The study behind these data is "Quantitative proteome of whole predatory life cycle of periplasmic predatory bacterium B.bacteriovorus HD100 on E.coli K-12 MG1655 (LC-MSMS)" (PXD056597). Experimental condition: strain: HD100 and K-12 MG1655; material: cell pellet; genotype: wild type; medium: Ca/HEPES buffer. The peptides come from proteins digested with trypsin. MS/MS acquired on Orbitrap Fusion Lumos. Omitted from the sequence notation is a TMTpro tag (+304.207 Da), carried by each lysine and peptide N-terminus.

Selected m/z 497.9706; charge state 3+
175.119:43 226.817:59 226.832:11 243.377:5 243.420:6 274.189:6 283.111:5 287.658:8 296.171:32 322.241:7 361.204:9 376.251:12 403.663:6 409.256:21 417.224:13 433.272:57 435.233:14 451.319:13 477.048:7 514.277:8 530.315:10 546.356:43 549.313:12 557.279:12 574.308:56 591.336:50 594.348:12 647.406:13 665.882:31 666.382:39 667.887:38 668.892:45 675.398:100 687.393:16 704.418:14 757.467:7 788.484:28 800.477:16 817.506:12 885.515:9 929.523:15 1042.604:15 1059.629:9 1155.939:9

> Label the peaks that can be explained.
[(175.119, "y1"), (591.336, "y4"), (296.171, "y4 2+"), (704.418, "y5"), (817.506, "y6"), (409.256, "y6 2+"), (1059.629, "y8"), (530.315, "y8 2+"), (433.272, "b1"), (546.356, "b2"), (675.398, "b3"), (788.484, "b4"), (574.308, "y4-NH3"), (287.658, "y4-NH3 2+"), (687.393, "y5-NH3"), (800.477, "y6-NH3"), (929.523, "y7-NH3"), (1042.604, "y8-NH3"), (647.406, "a3"), (417.224, "int. PYR")]

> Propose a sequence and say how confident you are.
* QIEILPYRR	secure

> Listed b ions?
b1, b2, b3 and b4.

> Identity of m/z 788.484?
Ion b4 is the peak at m/z 788.484: the first 4 residues (QIEI), charge 1+.